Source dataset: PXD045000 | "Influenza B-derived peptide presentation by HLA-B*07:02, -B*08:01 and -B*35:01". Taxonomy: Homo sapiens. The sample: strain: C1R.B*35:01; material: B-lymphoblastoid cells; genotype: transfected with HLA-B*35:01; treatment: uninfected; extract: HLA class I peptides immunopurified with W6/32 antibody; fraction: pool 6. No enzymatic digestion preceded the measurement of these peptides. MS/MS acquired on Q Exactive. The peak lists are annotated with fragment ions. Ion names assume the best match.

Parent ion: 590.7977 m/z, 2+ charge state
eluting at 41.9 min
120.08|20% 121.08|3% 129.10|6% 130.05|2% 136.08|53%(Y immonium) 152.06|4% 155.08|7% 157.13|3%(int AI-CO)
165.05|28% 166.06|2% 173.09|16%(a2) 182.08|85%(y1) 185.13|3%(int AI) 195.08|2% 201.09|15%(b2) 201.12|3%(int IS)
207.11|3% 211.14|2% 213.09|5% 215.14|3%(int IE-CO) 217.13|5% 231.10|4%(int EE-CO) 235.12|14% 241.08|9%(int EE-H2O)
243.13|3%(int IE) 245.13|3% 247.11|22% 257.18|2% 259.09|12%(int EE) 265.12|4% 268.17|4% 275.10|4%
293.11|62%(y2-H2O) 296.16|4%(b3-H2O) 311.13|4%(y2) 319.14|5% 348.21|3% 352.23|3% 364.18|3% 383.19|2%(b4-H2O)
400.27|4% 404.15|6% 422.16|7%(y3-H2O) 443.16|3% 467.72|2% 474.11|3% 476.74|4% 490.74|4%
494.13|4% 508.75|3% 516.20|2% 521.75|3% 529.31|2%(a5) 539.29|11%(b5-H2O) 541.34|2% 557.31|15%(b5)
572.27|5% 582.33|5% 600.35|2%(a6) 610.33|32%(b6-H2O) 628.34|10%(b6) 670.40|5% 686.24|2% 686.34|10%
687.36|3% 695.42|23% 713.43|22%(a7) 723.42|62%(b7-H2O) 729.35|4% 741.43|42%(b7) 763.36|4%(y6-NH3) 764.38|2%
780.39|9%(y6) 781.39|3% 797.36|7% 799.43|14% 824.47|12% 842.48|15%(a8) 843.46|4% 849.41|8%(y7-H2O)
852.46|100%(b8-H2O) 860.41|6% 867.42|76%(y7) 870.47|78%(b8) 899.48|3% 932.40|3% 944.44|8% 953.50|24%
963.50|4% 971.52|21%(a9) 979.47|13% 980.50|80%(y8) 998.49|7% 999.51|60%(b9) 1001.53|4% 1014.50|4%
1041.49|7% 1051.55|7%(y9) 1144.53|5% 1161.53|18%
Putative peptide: EAISRAIEEY
Estimated probability: 0.99
Elemental formula: C51H81N13O19 | Precursor mass error: +3.1 ppm | Share of listed intensity explained: 70% | Cleavages seen: 9 of 9 | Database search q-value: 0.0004 | Protein: FYVE, RhoGEF and PH domain-containing protein 6 (FGD6, Q6ZV73) | Precursor neutral mass: 1179.581 Da | Residues whose order the peaks leave open: none